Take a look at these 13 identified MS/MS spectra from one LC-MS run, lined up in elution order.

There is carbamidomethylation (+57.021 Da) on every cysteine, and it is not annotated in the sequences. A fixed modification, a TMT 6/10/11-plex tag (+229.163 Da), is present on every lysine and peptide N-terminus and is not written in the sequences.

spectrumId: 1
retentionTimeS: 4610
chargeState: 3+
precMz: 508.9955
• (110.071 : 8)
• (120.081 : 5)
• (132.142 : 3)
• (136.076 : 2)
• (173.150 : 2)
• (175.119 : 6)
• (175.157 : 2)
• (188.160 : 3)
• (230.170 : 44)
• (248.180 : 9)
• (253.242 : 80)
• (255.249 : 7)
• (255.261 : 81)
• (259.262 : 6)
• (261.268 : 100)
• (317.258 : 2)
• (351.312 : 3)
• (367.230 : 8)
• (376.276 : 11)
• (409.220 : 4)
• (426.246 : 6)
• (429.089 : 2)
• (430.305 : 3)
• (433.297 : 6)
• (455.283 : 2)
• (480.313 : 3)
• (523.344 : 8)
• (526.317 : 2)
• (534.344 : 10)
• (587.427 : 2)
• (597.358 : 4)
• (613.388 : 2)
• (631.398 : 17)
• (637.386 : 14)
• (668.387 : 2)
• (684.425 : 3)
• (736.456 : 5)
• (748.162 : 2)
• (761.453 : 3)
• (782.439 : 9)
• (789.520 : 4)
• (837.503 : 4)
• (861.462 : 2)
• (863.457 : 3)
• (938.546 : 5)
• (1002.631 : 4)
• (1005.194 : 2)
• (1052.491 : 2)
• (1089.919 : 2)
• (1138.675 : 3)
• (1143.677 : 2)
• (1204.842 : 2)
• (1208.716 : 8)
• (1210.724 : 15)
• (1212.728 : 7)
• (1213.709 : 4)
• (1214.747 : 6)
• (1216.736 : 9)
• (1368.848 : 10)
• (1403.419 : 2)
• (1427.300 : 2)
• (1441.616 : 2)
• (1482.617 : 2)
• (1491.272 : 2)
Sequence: KTTVNFK
Assignment confidence: 0.90
Close rivals: n/a
PTMs: only the fixed ones
Chemical formula: C62[13C]12H124N13[15N]3O17
Interpreted peaks: imm F at 120.081; cleaved tag at 230.170; y1 at 376.276; y2 at 523.344; b1 at 587.427; y3 at 637.386; y4 at 736.456; b3 at 789.520; y5 at 837.503; y6 at 938.546; b5 at 1002.631

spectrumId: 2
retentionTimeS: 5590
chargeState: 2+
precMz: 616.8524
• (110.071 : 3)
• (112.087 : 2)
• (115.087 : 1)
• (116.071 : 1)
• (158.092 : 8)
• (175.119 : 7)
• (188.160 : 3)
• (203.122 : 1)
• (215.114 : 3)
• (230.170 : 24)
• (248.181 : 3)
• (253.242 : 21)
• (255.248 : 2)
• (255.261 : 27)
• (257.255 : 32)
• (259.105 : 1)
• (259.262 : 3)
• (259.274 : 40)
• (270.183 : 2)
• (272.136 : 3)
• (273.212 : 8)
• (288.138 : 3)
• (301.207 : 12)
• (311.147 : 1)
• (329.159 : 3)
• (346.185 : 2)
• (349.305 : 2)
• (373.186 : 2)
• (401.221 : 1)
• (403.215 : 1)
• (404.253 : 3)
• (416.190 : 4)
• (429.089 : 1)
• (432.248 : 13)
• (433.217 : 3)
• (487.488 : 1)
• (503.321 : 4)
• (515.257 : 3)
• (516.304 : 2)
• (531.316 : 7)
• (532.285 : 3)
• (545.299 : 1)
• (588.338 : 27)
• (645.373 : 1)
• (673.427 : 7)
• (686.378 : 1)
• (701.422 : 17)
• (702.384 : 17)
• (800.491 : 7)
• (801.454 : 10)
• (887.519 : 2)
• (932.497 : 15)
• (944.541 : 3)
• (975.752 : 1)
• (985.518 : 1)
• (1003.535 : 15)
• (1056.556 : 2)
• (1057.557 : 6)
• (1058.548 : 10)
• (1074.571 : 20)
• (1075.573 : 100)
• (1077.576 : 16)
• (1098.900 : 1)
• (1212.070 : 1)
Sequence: AMVGIVSGGGR
Assignment confidence: 0.99
Close rivals: n/a
PTMs: only the fixed ones
Chemical formula: C49[13C]4H94N15[15N]O15S
Interpreted peaks: imm R-17 at 112.087; y1-17 at 158.092; y1 at 175.119; y2-17 at 215.114; cleaved tag at 230.170; internal SGGG at 259.105; internal VGI at 270.183; y3-17 at 272.136; a1 at 273.212; internal MVG at 288.138; b1 at 301.207; y4-17 at 329.159; y4 at 346.185; internal MVGI at 401.221; a2 at 404.253; y5-17 at 416.190; b2 at 432.248; y5 at 433.217; a3 at 503.321; y6-17 at 515.257; b3 at 531.316; y6 at 532.285; b4 at 588.338; y7 at 645.373; a5 at 673.427; b5 at 701.422; y8 at 702.384; b6 at 800.491; y9 at 801.454; b7 at 887.519; y10 at 932.497; b8 at 944.541

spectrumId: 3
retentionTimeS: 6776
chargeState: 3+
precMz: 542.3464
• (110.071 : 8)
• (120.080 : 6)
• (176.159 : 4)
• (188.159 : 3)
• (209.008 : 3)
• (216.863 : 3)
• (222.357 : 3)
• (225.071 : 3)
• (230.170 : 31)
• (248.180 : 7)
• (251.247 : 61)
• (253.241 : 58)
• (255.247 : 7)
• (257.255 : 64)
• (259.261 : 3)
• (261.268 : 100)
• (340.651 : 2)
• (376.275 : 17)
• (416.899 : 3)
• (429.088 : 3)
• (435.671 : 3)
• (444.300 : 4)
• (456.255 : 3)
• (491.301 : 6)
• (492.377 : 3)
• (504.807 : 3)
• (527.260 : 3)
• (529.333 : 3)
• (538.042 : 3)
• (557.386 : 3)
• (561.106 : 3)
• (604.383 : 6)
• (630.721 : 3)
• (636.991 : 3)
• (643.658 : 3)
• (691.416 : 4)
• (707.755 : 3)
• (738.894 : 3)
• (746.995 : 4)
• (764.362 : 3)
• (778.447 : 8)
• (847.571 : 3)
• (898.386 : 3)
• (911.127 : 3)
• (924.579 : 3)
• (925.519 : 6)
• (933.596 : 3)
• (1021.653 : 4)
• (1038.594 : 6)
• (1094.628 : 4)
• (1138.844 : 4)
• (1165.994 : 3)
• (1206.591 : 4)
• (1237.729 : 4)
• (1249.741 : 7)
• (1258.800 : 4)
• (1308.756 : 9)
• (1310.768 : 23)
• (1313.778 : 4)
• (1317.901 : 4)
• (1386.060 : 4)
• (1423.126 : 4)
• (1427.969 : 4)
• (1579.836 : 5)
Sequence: KLFSSLDK
Assignment confidence: 0.90
Close rivals: n/a
PTMs: only the fixed ones
Chemical formula: C67[13C]12H132N13[15N]3O19
Interpreted peaks: imm F at 120.080; cleaved tag at 230.170; y1 at 376.275; y2 at 491.301; y3 at 604.383; y4 at 691.416; y5 at 778.447; b3 at 847.571; y6 at 925.519; b5 at 1021.653; y7 at 1038.594; b7 at 1249.741

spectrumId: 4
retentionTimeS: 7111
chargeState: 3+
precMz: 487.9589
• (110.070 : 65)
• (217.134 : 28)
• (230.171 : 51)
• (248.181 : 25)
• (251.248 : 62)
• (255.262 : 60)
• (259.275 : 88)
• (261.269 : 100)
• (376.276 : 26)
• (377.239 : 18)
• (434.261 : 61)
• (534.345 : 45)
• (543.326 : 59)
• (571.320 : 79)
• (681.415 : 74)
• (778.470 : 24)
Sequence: FGHLPFGTK
Assignment confidence: 0.99
Close rivals: n/a
PTMs: only the fixed ones
Chemical formula: C65[13C]8H110N14[15N]2O15
Interpreted peaks: imm H at 110.070; cleaved tag at 230.171; y1 at 376.276; b1 at 377.239; b2 at 434.261; y3 at 534.345; b3 at 571.320; y4 at 681.415; y5 at 778.470

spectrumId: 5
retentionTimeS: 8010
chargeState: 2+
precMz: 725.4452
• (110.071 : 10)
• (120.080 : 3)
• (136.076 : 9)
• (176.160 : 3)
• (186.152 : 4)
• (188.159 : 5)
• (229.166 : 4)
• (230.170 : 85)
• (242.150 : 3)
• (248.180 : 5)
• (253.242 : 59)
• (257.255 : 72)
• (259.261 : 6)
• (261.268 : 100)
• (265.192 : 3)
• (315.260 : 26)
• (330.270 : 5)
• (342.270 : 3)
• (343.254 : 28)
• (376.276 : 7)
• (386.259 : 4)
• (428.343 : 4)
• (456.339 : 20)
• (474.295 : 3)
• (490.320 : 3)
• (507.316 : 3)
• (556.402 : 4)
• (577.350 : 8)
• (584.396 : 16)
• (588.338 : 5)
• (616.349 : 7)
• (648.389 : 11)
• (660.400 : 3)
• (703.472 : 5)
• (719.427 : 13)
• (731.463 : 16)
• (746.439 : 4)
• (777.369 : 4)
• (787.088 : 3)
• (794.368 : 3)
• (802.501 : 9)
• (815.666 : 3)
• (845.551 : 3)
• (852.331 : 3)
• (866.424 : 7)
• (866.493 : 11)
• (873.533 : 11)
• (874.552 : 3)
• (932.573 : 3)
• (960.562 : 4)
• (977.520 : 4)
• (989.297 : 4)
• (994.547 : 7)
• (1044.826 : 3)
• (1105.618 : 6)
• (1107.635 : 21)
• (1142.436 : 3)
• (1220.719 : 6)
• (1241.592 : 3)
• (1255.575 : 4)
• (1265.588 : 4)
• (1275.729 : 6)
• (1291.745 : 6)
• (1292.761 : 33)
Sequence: ILQFAASNK
Assignment confidence: 0.99
Close rivals: n/a
PTMs: only the fixed ones
Chemical formula: C61[13C]8H114N14[15N]2O17
Interpreted peaks: imm F at 120.080; cleaved tag at 230.170; a1 at 315.260; b1 at 343.254; y1 at 376.276; a2 at 428.343; b2 at 456.339; y2 at 490.320; a3 at 556.402; y3 at 577.350; b3 at 584.396; y4 at 648.389; a4 at 703.472; y5 at 719.427; b4 at 731.463; b5 at 802.501; y6 at 866.493; b6 at 873.533; a7 at 932.573; b7 at 960.562; y7-17 at 977.520; y7 at 994.547; y8 at 1107.635

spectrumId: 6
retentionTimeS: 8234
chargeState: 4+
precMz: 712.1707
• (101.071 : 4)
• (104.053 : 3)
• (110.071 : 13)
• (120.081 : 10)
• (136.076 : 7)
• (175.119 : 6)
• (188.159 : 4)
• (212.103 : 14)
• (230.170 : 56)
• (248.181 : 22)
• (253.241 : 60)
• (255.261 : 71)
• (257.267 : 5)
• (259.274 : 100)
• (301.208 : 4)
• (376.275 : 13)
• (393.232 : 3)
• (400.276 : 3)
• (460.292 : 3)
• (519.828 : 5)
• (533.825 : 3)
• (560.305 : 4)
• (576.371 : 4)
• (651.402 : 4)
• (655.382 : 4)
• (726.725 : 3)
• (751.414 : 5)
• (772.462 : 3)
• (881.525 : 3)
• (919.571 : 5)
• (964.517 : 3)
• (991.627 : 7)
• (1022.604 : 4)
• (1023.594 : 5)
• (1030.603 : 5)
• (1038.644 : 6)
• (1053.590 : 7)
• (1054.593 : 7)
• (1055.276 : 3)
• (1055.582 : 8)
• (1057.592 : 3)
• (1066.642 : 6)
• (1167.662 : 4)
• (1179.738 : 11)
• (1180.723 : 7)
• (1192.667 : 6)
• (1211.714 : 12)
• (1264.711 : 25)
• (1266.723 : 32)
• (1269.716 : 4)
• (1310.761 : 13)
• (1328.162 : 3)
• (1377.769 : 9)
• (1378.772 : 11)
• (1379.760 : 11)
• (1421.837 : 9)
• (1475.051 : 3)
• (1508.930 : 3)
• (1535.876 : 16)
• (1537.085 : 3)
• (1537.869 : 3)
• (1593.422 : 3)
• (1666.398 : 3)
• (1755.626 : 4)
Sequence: FKGQFLMPNIGYGSNKK
Assignment confidence: 0.90
Close rivals: n/a
PTMs: only the fixed ones
Chemical formula: C121[13C]16H217N27[15N]4O31S
Interpreted peaks: imm Q at 101.071; imm M at 104.053; imm F at 120.081; imm Y at 136.076; cleaved tag at 230.170; y1 at 376.275; b4^2 at 460.292; b5^2 at 533.825; b4 at 919.571; y5 at 991.627; a5 at 1038.644; b5 at 1066.642; b6 at 1179.738; y7 at 1211.714; b7 at 1310.761; y10 at 1535.876

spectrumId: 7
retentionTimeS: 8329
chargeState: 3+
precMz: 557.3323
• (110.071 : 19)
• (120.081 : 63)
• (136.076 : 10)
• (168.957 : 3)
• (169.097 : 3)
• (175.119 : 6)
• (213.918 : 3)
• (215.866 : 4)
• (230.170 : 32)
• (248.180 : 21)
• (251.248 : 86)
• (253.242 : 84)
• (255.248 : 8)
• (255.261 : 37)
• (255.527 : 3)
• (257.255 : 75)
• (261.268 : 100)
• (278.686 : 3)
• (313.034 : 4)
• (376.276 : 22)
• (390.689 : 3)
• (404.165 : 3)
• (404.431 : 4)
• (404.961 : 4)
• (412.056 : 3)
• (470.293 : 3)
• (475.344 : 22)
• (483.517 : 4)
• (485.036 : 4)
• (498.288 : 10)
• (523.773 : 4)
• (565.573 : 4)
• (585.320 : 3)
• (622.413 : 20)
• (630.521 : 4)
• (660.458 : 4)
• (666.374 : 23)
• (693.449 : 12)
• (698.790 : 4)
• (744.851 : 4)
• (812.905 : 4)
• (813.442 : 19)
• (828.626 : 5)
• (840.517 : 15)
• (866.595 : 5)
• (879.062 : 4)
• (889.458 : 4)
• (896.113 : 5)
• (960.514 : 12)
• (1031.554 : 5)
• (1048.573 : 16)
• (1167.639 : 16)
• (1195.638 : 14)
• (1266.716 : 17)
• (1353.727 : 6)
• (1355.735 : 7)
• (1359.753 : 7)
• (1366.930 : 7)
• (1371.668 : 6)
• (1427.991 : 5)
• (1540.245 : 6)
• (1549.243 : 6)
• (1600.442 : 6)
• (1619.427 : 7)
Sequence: ERPAFFAFVK
Assignment confidence: 0.90
Close rivals: REPAFFAFVK (0.05)
The peaks leave doubt about the order of one residue pair.
PTMs: only the fixed ones
Chemical formula: C76[13C]8H126N16[15N]2O17
Interpreted peaks (best match): imm F at 120.081; cleaved tag at 230.170; y1 at 376.276; y2 at 475.344; b2-17 at 498.288; y3 at 622.413; b4-17 at 666.374; y4 at 693.449; b5-17 at 813.442; y5 at 840.517; b6-17 at 960.514; b7-17 at 1031.554; b7 at 1048.573; b8 at 1195.638

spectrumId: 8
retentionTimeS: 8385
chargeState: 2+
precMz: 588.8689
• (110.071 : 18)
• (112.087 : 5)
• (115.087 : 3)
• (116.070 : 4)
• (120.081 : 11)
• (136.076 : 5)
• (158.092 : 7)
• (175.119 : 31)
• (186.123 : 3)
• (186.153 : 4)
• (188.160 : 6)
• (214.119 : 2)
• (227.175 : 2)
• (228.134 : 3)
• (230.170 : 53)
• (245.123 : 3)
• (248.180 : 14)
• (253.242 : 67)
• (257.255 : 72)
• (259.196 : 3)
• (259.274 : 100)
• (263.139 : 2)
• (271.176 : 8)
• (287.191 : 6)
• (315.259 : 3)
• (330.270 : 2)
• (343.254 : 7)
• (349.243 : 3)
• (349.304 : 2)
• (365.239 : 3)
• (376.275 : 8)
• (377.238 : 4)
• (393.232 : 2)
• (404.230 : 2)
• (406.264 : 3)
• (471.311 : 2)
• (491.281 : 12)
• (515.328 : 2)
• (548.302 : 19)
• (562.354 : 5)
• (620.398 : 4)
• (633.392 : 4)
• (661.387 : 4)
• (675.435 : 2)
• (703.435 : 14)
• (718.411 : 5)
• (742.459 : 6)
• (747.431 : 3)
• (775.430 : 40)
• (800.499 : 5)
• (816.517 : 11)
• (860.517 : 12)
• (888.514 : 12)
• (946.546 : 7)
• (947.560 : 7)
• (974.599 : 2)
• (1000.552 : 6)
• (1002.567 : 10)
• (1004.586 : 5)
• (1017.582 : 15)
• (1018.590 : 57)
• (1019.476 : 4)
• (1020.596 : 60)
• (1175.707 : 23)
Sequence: FNVILVSR
Assignment confidence: 0.90
Close rivals: n/a
PTMs: only the fixed ones
Chemical formula: C52[13C]4H94N13[15N]O13
Interpreted peaks: imm R-17 at 112.087; imm F at 120.081; y1-17 at 158.092; y1 at 175.119; cleaved tag at 230.170; y2-17 at 245.123; a1 at 349.243; b1 at 377.238; b2 at 491.281; a3 at 562.354; a4 at 675.435; b4 at 703.435; y7 at 800.499; b5 at 816.517

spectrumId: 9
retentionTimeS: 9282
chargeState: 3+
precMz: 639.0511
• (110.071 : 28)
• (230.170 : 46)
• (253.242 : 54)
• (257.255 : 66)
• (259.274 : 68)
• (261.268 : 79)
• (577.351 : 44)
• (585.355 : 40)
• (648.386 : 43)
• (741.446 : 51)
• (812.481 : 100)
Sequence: GLGGAVGAVGSVIASNK
Assignment confidence: 0.90
Close rivals: n/a
PTMs: only the fixed ones
Chemical formula: C78[13C]8H149N21[15N]2O25
Interpreted peaks: cleaved tag at 230.170; y3 at 577.351; b5 at 585.355; y4 at 648.386; b7 at 741.446; b8 at 812.481

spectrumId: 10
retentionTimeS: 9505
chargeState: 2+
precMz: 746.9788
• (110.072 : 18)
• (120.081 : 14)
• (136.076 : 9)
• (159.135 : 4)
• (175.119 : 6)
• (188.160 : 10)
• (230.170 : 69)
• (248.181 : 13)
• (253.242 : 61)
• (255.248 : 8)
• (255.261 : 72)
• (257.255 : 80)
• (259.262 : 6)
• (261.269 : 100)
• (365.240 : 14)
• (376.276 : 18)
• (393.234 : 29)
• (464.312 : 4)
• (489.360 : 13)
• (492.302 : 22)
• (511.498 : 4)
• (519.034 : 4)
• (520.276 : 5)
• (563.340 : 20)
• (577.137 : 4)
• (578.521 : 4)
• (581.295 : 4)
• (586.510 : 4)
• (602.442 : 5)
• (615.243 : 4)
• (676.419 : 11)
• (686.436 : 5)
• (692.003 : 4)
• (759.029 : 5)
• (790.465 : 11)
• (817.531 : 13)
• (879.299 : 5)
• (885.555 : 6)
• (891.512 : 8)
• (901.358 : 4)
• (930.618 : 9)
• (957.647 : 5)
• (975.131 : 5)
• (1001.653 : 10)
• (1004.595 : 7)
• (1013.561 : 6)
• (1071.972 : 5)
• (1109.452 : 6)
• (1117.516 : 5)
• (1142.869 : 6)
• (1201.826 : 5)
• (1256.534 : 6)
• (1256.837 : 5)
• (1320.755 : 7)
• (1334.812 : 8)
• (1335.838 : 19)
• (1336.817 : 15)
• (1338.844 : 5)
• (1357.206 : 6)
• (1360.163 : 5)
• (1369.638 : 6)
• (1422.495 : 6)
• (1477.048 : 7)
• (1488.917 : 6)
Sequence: YVALNTLLK
Assignment confidence: 0.99
Close rivals: n/a
PTMs: only the fixed ones
Chemical formula: C65[13C]8H123N13[15N]2O17
Interpreted peaks: imm Y at 136.076; cleaved tag at 230.170; a1 at 365.240; y1 at 376.276; b1 at 393.234; a2 at 464.312; y2 at 489.360; b2 at 492.302; b3 at 563.340; y3 at 602.442; b4 at 676.419; b5 at 790.465; y5 at 817.531; b6 at 891.512; y6 at 930.618; y7 at 1001.653; b7 at 1004.595

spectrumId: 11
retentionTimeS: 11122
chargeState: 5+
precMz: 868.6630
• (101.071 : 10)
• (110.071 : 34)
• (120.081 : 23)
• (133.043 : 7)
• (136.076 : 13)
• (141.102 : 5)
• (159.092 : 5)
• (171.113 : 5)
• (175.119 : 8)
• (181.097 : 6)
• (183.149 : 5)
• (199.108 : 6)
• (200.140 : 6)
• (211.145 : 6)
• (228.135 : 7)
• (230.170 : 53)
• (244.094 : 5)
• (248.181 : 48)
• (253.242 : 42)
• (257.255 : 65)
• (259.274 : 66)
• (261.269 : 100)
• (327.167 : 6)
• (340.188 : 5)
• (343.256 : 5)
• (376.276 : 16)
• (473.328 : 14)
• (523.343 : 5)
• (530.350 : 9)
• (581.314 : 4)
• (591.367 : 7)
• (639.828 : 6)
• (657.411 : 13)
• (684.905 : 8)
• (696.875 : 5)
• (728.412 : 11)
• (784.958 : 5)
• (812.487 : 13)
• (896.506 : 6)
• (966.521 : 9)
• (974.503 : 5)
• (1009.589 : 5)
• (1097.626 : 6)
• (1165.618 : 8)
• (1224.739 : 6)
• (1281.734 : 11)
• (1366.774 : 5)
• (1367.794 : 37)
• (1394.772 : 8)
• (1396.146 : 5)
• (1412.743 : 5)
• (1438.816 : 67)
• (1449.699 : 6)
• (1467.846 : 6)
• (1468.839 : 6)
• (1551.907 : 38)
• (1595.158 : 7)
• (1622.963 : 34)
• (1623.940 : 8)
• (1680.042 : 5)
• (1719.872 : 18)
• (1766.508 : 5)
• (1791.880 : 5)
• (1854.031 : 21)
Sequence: FYKELIDAIAPTQCGNLNLPDRPCPTGTFNTK
Assignment confidence: 0.90
Close rivals: n/a
PTMs: only the fixed ones
Chemical formula: C185[13C]12H311N46[15N]3O56S2
Interpreted peaks: imm Q at 101.071; imm F at 120.081; imm C(cam) at 133.043; imm Y at 136.076; cleaved tag at 230.170; internal PTQ at 327.167; y1 at 376.276; y3 at 591.367; y6 at 896.506; b4-17 at 1009.589; b7 at 1367.794; b8 at 1438.816; b9 at 1551.907; b10 at 1622.963; y13 at 1719.872

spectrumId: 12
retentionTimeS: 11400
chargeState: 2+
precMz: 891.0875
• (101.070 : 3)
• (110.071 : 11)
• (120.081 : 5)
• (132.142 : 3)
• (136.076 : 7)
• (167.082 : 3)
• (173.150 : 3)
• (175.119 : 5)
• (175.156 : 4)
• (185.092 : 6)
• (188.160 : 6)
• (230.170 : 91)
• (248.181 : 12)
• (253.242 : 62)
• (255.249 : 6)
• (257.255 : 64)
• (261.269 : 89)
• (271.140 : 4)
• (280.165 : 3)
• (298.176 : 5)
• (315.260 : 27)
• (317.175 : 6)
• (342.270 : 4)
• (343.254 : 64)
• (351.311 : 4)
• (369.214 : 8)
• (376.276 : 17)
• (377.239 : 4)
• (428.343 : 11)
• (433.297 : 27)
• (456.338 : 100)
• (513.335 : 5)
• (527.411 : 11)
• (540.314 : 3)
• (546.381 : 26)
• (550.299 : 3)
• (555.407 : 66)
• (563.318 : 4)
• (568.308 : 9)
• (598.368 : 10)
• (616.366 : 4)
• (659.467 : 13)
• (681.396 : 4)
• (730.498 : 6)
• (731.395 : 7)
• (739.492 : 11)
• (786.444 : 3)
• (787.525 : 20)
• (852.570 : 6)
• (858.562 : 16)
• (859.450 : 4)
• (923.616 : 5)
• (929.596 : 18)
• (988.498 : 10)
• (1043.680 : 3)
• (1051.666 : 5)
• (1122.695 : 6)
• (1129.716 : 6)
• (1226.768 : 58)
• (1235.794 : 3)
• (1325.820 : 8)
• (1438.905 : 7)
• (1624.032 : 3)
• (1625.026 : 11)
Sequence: ILVPSIAAGAIIGK
Assignment confidence: 0.99
Close rivals: n/a
PTMs: only the fixed ones
Chemical formula: C78[13C]8H151N17[15N]2O20
Interpreted peaks: internal PS-18 at 167.082; internal PS at 185.092; cleaved tag at 230.170; internal AAGA at 271.140; internal PSI-18 at 280.165; internal PSI at 298.176; a1 at 315.260; b1 at 343.254; internal PSIA at 369.214; y1 at 376.276; a2 at 428.343; y2 at 433.297; b2 at 456.338; y9-17^2 at 513.335; a3 at 527.411; y3 at 546.381; b3 at 555.407; y4 at 659.467; y5 at 730.498; b5 at 739.492; y6 at 787.525; b6 at 852.570; y7 at 858.562; b7 at 923.616; y8 at 929.596; b9 at 1051.666; y10 at 1129.716; y11 at 1226.768; b11 at 1235.794

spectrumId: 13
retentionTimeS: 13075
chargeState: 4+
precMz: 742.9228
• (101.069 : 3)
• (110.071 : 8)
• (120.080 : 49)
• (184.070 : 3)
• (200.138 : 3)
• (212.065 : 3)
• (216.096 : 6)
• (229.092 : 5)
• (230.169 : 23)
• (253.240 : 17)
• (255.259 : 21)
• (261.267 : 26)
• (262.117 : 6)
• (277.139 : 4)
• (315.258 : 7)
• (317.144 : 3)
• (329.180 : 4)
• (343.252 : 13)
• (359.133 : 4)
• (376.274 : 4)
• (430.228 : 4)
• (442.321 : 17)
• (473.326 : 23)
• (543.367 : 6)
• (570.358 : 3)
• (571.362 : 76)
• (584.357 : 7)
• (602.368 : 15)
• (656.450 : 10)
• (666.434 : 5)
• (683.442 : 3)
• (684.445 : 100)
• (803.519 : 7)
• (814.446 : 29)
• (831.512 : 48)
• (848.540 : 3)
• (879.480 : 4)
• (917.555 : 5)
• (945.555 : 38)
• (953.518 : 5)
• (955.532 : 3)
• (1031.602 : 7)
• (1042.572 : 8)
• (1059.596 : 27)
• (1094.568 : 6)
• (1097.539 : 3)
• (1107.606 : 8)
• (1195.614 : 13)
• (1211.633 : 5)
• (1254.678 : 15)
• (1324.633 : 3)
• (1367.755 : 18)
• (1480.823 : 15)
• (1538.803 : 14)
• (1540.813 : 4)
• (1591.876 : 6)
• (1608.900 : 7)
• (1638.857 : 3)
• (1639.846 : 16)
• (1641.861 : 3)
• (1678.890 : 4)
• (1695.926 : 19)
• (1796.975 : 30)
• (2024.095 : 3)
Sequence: IVELFNNLTSQLIFHRPDEPK
Assignment confidence: 0.99
Close rivals: n/a
PTMs: only the fixed ones
Chemical formula: C131[13C]8H220N32[15N]2O37
Interpreted peaks: imm Q at 101.069; imm H at 110.071; imm F at 120.080; internal SQ at 216.096; internal NN at 229.092; cleaved tag at 230.169; internal FN at 262.117; a1 at 315.258; internal TSQ at 317.144; internal NLT at 329.180; b1 at 343.252; y1 at 376.274; internal LTSQ at 430.228; b2 at 442.321; y2 at 473.326; a3 at 543.367; b3 at 571.362; y3-18 at 584.357; y3 at 602.368; a4 at 656.450; b4-18 at 666.434; b4 at 684.445; a5 at 803.519; y5 at 814.446; b5 at 831.512; a6 at 917.555; b6 at 945.555; y6-17 at 953.518; y14^2 at 955.532; a7 at 1031.602; b7-17 at 1042.572; b7 at 1059.596; y7 at 1107.606; y8 at 1254.678; y9 at 1367.755; y11-17 at 1591.876; y11 at 1608.900; y12-17 at 1678.890; y12 at 1695.926; y13 at 1796.975; y15 at 2024.095

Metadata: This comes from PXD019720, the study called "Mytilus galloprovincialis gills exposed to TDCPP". Taxon: Mytilus galloprovincialis. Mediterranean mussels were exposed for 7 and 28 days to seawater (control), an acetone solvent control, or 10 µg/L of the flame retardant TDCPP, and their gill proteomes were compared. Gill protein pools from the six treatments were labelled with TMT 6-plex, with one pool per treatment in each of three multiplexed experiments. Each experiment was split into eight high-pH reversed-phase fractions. Experimental condition: run type: fraction series; material: gills; mixed conditions: control, solvent control (acetone) and TDCPP 10 µg/L at 7 and 28 days; extract: high pH reversed-phase peptide fraction; fraction: fraction 8. The protease here was trypsin. The instrument was LTQ Orbitrap Elite.